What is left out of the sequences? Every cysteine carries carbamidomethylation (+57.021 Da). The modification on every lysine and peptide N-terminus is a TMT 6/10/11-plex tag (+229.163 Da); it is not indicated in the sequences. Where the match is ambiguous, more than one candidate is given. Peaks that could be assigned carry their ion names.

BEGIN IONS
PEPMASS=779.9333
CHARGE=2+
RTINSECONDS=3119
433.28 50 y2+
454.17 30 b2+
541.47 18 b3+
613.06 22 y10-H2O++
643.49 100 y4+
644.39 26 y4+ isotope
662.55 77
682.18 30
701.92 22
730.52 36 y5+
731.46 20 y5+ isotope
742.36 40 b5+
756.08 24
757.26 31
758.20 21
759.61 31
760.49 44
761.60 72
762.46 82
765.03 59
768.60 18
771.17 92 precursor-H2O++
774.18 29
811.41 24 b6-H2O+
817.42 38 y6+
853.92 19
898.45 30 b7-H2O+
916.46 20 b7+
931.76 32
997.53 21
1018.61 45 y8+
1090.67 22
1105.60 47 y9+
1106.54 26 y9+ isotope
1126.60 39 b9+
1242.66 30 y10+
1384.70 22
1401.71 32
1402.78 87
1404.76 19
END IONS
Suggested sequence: SHSSNSSPIGK (99%)
Modifications: only the fixed ones
Molecular formula: C60[13C]8H113N17[15N]2O22
Calculated monoisotopic mass: 1557.8517 Da
Explained intensity: 48%
Backbone bonds with an ion: 7 of 10

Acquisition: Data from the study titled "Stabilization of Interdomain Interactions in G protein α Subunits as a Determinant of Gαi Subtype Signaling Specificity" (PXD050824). Sample from Homo sapiens. Cleaved with trypsin. Note that the data were acquired on Orbitrap Fusion with CID fragmentation. Fragment m/z values are accurate only to about 0.5.